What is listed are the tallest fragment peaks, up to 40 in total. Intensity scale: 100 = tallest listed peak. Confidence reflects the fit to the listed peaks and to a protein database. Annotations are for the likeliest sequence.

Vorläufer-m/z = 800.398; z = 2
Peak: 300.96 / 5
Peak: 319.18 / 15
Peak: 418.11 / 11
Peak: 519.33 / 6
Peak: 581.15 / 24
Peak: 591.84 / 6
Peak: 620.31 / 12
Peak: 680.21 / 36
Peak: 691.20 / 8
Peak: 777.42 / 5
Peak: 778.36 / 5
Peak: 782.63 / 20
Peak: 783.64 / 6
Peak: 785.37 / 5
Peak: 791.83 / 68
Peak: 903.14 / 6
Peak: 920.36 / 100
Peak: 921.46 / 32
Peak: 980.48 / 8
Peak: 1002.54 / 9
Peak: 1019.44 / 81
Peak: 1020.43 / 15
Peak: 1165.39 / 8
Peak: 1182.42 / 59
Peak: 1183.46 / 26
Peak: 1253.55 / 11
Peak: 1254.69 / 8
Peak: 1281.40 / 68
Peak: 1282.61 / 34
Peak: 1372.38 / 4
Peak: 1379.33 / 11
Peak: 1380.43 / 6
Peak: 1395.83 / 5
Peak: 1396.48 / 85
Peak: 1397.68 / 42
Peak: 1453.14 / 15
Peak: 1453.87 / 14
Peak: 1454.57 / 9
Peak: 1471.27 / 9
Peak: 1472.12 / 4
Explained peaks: y3 +DGK 319.18, y4 +V 418.11, y5 +Y 581.15, y6 +V 680.21, y9 +AND 980.48, y13 1372.38, b5 519.33, b6 +T 620.31, b7 +A 691.20, b9 +ND 920.36, b10 +V 1019.44, b11 +Y 1182.42, b11(2+) 591.84, b12 +V 1281.40, b13 +D 1396.48, y3-H2O 300.96, b9-NH3 903.14, b10-NH3 1002.54, b11-NH3 1165.39, b13-NH3 1379.33, a12 1253.55, b9 13C 921.46, b10 13C 1020.43, b11 13C 1183.46, b13-NH3 13C 1380.43, b13 13C 1397.68
Likeliest peptide: RAGSFTANDVYVDGK
Match confidence: 99%
Modifications: none; Elemental formula: C69H106N20O24; Theoretical neutral mass: 1598.7689 Da; Cleavages seen: 9 of 14; Taxon: Trichococcus patagoniensis; Observed mass: 1598.781 Da; Residues whose order the peaks leave open: R1-A2, G3-F5, N8-D9, G14-K15

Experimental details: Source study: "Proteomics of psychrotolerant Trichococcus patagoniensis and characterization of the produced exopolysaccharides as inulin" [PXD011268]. Taxon: Trichococcus patagoniensis. Experimental condition: strain: DSM 18806T; material: cells; treatment: growth at 0 °C; extract: French press lysate, in-gel tryptic digest; fraction: gel slice b. The digestion used trypsin. Acquisition: CID on LTQ Orbitrap. Fragment tolerance: 0.5 m/z.